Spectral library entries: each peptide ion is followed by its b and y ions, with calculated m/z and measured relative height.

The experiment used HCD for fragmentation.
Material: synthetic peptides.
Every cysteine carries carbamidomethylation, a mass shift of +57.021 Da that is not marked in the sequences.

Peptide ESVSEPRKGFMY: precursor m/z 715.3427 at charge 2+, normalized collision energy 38
182.08	80 = y1
217.08	300 = b2
313.12	70 = y2
316.15	30 = b3
449.73	50 = y7++
557.77	40 = y9++
607.31	30 = y10++
624.81	10 = b11++
645.31	60 = y5
650.82	30 = y11++
785.38	30 = b7
801.41	30 = y6
898.46	1000 = y7
913.47	20 = b8
970.50	20 = b9
1027.50	110 = y8
1114.54	600 = y9
1117.56	30 = b10
1213.60	120 = y10
1300.64	30 = y11

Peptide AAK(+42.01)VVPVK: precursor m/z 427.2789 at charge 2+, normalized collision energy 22
143.08	260 = b2
147.11	170 = y1
246.18	30 = y2
304.69	20 = b6++
313.19	700 = b3
343.23	720 = y3
356.24	1000 = y6++
391.76	580 = y7++
412.26	270 = b4
442.30	330 = y4
511.32	180 = b5
541.37	660 = y5
608.38	30 = b6
707.45	30 = b7
711.48	400 = y6
782.51	40 = y7

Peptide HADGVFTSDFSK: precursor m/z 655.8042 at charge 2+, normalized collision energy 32
147.11	200 = y1
209.10	1000 = b2
234.14	380 = y2
314.15	10 = b6++
324.13	170 = b3
364.67	50 = b7++
381.15	70 = b4
381.21	340 = y3
480.22	300 = b5
496.24	110 = y4
583.27	170 = y5
627.29	190 = b6
684.32	160 = y6
728.34	50 = b7
815.37	20 = b8
831.39	210 = y7
930.40	270 = b9
987.48	180 = y9
1077.46	70 = b10
1102.51	380 = y10
1164.50	40 = b11
1173.54	270 = y11

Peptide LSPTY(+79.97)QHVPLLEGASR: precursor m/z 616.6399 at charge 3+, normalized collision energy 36
175.12	60 = y1
201.12	110 = b2
262.15	10 = y2
333.19	10 = y3
390.21	160 = y4
421.74	150 = y8++
519.25	170 = y5
632.34	270 = y6
725.35	20 = y12++
745.42	120 = y7
775.87	40 = y13++
824.40	80 = y14++
842.47	1000 = y8
867.91	20 = y15++
941.54	90 = y9
1078.60	60 = y10
1206.66	20 = y11